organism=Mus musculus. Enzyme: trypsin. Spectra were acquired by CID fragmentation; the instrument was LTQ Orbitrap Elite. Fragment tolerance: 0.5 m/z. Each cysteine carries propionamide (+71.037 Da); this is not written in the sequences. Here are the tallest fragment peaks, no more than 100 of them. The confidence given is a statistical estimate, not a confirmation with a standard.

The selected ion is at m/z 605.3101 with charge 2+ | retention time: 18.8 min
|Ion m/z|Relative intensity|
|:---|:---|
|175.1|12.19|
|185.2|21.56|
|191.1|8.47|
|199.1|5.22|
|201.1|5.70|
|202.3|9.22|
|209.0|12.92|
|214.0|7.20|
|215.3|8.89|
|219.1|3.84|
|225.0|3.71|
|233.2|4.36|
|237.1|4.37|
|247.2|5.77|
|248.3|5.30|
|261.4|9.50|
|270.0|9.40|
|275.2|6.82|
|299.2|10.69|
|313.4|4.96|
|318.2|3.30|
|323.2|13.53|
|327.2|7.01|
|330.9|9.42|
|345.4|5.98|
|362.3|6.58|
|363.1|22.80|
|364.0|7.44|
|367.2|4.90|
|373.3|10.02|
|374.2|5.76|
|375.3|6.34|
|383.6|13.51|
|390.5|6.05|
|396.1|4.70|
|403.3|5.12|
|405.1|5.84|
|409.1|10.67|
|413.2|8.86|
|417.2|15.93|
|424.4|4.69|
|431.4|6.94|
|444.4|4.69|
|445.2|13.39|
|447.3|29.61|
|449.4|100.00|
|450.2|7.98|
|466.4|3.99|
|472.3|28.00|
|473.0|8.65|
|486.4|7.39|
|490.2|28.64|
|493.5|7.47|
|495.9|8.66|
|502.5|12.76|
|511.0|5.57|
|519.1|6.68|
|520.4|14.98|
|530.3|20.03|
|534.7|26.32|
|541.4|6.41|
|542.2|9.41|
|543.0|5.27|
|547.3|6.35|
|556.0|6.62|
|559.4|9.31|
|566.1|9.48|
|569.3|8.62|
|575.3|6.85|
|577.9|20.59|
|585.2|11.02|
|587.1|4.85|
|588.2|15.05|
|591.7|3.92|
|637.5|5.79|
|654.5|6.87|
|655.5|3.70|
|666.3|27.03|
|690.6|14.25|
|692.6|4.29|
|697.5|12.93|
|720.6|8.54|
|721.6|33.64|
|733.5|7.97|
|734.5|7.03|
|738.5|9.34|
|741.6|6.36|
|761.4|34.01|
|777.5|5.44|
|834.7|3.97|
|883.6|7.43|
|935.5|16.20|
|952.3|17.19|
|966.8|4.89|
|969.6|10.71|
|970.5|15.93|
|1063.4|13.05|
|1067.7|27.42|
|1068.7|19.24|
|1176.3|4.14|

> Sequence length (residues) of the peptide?
The peptide has 12 residues.

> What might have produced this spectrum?
AAPSYSLASTNK - 99%

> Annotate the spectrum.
[(261.4, "y2"), (299.2, "a4"), (327.2, "b4"), (362.3, "y3"), (449.4, "y4"), (450.2, "y4 13C"), (472.3, "b5-H2O"), (490.2, "b5"), (520.4, "y5"), (534.7, "y10++"), (559.4, "b6-H2O"), (690.6, "b7"), (720.6, "y7"), (733.5, "a8"), (761.4, "b8"), (883.6, "y8"), (970.5, "y9"), (1063.4, "b11"), (1067.7, "y10"), (1068.7, "y10 13C")]

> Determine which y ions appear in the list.
y2, y3, y4, y5, y7, y8, y9 and y10.

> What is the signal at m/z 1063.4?
The peak at m/z 1063.4 belongs to b11, i.e. the first 11 residues (AAPSYSLASTN), charge 1+.

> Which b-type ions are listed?
b4, b5, b7, b8 and b11.